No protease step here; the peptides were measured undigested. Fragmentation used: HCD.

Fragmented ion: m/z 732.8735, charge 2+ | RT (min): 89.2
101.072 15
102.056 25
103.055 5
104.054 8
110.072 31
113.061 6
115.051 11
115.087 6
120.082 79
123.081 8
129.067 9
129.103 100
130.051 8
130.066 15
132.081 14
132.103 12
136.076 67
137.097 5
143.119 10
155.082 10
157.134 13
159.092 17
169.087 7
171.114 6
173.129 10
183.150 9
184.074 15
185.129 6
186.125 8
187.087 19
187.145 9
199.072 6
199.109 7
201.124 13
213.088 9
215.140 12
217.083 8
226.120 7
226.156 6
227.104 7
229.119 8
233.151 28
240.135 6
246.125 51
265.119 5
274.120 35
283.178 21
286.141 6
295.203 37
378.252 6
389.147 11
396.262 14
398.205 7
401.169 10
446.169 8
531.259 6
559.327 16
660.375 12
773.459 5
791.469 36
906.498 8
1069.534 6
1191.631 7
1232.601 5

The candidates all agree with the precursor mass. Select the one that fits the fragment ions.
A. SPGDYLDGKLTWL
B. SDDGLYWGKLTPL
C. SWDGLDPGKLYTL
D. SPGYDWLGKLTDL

SWDGLDPGKLYTL, listed as C.

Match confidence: high, 90%
Peak assignments: 132.103 [y1]; 136.076 [Imm-Y]; 159.092 [Imm-W]; 215.140 [y2-18]; 233.151 [y2]; 246.125 [a2]; 274.120 [b2]; 283.178 [int PGK]; 286.141 [int DGL]; 389.147 [b3]; 396.262 [int PGKL]; 398.205 [int DPGK]; 401.169 [int DGLD]; 446.169 [b4]; 559.327 [int PGKLY]; 660.375 [int PGKLYT]; 773.459 [y7-18]; 791.469 [y7]; 906.498 [y8]; 1069.534 [b10]; 1191.631 [y11]; 1232.601 [b11]